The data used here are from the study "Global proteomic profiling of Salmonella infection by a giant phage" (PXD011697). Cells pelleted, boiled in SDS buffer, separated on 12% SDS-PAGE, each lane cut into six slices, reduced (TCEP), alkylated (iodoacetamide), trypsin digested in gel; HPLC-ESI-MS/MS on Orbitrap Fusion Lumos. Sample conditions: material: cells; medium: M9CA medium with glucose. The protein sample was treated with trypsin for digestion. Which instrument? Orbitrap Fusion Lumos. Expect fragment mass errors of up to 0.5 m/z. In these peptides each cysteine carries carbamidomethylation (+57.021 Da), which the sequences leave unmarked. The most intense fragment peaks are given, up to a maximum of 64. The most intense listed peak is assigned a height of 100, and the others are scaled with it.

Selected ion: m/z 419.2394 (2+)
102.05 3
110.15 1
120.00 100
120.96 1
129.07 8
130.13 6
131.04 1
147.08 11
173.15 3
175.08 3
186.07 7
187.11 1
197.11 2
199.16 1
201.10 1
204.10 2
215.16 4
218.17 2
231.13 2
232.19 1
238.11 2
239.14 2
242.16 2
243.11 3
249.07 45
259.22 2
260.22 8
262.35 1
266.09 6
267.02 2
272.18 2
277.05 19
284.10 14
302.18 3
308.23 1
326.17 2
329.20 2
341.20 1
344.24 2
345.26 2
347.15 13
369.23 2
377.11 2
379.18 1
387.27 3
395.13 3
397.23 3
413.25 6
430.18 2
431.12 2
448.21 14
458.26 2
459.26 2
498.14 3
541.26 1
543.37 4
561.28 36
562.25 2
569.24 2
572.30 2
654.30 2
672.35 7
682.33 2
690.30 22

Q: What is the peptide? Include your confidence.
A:
1. FELTSIK 99%

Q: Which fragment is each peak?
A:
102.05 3 n/a
110.15 1 n/a
120.00 100 n/a
120.96 1 n/a
129.07 8 y1-H2O
130.13 6 n/a
131.04 1 n/a
147.08 11 y1
173.15 3 n/a
175.08 3 n/a
186.07 7 n/a
187.11 1 n/a
197.11 2 n/a
199.16 1 n/a
201.10 1 n/a
204.10 2 n/a
215.16 4 n/a
218.17 2 n/a
231.13 2 n/a
232.19 1 n/a
238.11 2 n/a
239.14 2 n/a
242.16 2 n/a
243.11 3 y2-NH3
249.07 45 a2
259.22 2 n/a
260.22 8 y2
262.35 1 n/a
266.09 6 n/a
267.02 2 n/a
272.18 2 n/a
277.05 19 b2
284.10 14 n/a
302.18 3 n/a
308.23 1 n/a
326.17 2 n/a
329.20 2 n/a
341.20 1 n/a
344.24 2 n/a
345.26 2 n/a
347.15 13 y3
369.23 2 n/a
377.11 2 n/a
379.18 1 n/a
387.27 3 n/a
395.13 3 n/a
397.23 3 n/a
413.25 6 n/a
430.18 2 n/a
431.12 2 y4-NH3
448.21 14 y4
458.26 2 n/a
459.26 2 n/a
498.14 3 n/a
541.26 1 n/a
543.37 4 y5-H2O
561.28 36 y5
562.25 2 y5 M+1
569.24 2 n/a
572.30 2 n/a
654.30 2 n/a
672.35 7 y6-H2O
682.33 2 n/a
690.30 22 y6

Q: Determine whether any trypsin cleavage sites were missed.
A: It has none.

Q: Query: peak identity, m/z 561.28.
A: m/z 561.28 is y5: the last 5 residues (LTSIK), charge 1+.

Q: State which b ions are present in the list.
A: b2.